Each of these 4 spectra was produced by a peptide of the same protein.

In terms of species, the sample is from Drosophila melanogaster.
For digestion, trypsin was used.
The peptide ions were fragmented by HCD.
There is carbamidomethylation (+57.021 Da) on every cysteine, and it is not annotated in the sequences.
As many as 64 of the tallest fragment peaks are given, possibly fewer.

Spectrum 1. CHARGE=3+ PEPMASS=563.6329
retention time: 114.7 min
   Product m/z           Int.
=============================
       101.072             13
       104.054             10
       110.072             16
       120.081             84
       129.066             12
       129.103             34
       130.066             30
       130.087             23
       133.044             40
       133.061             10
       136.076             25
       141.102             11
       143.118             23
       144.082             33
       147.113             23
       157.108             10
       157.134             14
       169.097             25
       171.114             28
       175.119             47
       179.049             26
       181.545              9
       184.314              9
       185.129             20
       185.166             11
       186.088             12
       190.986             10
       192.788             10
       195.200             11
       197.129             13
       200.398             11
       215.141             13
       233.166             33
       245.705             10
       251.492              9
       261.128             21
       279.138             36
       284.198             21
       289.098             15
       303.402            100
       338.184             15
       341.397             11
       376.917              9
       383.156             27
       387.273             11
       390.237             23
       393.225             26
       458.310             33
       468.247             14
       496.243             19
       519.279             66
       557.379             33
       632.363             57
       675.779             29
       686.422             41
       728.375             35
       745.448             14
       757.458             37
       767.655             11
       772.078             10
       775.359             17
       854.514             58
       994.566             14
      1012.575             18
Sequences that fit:
- GACGAFIGTPAEVALVR 99%
What each peak is: imm F (120.081) | y8 (854.514) | y1 (175.119) | y6 (686.422) | imm C(cam) (133.044) | y7 (757.458) | y4 (458.310) | y5 (557.379) | int(VAL) (284.198) | y10 (1012.575) | b3 (289.098) | int(PAEVA) (468.247) | y10-H2O (994.566) | a2 (101.072) | b2 (129.066) | y3 (387.273) | y1-H2O (157.108)

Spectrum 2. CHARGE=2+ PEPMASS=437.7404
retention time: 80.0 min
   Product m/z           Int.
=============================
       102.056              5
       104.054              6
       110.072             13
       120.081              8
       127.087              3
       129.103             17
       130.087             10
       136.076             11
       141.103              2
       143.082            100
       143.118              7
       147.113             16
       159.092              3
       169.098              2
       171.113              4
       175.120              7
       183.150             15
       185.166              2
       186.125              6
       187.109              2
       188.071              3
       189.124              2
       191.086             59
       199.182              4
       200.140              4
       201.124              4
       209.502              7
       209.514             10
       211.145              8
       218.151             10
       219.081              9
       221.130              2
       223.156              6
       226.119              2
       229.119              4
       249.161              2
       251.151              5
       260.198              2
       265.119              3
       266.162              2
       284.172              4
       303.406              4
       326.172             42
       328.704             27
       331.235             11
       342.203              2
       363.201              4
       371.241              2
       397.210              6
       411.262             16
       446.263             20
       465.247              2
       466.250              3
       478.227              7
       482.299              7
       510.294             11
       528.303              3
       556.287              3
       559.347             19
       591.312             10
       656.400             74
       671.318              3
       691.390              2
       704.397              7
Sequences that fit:
- SMPLDIAK 99%
What each peak is: y6 (656.400) | a2 (191.086) | int(PLD) (326.172) | y6 2+ (328.704) | y4 (446.263) | y5 (559.347) | y1-H2O (129.103) | y1 (147.113) | int(PLDIA) (510.294) | y3 (331.235) | y2 (218.151) | y1-NH3 (130.087) | b2 (219.081) | imm M (104.054) | y2-NH3 (201.124) | y2-H2O (200.140) | int(LDI) (342.203)

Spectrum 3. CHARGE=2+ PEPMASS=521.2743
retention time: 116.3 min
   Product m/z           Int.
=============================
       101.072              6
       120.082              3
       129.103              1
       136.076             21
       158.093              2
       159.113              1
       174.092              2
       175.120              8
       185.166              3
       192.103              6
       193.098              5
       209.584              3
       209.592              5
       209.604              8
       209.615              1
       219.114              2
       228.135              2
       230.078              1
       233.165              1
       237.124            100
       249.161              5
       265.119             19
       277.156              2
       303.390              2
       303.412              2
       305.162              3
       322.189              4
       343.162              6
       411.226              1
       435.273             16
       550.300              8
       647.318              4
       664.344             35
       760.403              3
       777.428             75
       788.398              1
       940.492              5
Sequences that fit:
- TYLNDLFR 99%
What each peak is: a2 (237.124) | y6 (777.428) | y5 (664.344) | imm Y (136.076) | b2 (265.119) | y3 (435.273) | y4 (550.300) | y1 (175.120) | int(LND) (343.162) | y7 (940.492) | int(YL-CO) (249.161) | y5-NH3 (647.318) | y2 (322.189) | y6-NH3 (760.403) | y2-NH3 (305.162) | imm F (120.082) | y1-NH3 (158.093) | int(LN) (228.135) | int(YL) (277.156) | int(ND) (230.078)

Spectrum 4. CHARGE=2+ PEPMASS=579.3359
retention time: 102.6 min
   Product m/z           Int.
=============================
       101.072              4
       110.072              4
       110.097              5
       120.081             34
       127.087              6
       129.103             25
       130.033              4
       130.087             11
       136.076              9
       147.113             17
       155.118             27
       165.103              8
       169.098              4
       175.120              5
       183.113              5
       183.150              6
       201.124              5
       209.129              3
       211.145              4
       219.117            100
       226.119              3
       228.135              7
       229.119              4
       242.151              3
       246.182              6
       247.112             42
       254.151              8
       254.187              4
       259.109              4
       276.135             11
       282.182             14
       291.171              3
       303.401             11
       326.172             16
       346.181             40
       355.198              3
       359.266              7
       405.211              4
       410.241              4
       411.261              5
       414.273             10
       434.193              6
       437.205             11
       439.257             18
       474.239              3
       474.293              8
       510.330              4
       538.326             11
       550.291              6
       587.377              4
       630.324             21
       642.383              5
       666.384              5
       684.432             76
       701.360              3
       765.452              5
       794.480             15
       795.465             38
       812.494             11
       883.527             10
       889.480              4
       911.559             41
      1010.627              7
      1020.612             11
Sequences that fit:
- M(ox)VVQPLDLVK 99%
What each peak is: a2 (219.117) | y6 (684.432) | b2 (247.112) | y8 (911.559) | b3 (346.181) | y7-NH3 (795.465) | y1-H2O (129.103) | int(PLDL) (439.257) | y1 (147.113) | int(PLD) (326.172) | y7-H2O (794.480) | b3-CH4SO (282.182) | int(PLDLV) (538.326) | y7 (812.494) | y1-NH3 (130.087) | y4 (474.293) | y3 (359.266) | int(VQ) (228.135) | y9 (1010.627) | int(PL-CO) (183.150) | y2 (246.182) | int(LD-CO) (201.124) | b2-CH4SO (183.113) | imm Q (101.072) | y5 (587.377) | int(LD) (229.119) | b4-CH4SO (410.241) | int(PL) (211.145) | b4 (474.239) | int(QP) (226.119)

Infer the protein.
Mitochondrial 2-oxoglutarate/malate carrier protein (Dmel\CG1907, Q9VAJ9).

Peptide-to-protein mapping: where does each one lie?
MVVQPLDLVK (33-42), TYLNDLFR (99-106), GACGAFIGTPAEVALVR (126-142), SMPLDIAK (234-241).

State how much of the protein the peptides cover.
Coverage: 43 of 317 residues, 14%.